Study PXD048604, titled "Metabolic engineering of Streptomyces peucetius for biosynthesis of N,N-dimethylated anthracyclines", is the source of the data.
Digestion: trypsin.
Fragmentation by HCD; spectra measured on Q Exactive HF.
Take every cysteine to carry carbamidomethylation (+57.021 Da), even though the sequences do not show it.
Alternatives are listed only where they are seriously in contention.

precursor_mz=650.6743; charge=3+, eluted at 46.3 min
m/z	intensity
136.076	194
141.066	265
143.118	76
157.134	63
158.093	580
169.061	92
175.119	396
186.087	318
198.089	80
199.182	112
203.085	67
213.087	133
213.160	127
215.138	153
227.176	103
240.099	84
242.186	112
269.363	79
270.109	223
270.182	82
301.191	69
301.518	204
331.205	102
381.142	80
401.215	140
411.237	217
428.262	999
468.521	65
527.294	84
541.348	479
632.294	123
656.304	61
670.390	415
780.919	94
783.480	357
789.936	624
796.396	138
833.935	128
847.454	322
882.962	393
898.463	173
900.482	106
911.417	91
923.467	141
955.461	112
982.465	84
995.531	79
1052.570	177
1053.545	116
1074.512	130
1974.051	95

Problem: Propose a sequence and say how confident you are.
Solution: NAADQRLEGPDIELPGVR [very strong, 99%]

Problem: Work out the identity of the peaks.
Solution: 158.09 -> a2, 169.06 -> b2-NH3, 175.12 -> y1, 186.09 -> b2, 213.09 -> internal-PD, 240.10 -> b3-NH3, 270.11 -> internal-GPD, 331.21 -> y3, 411.24 -> y4-NH3, 428.26 -> y4, 527.29 -> internal-QRLE, 541.35 -> y5, 632.29 -> b12-NH3++, 656.30 -> b6, 670.39 -> y6, 780.92 -> y14-H2O++, 783.48 -> y7, 789.94 -> y14++, 847.45 -> y15++, 882.96 -> y16++, 955.46 -> b9, 1052.57 -> y10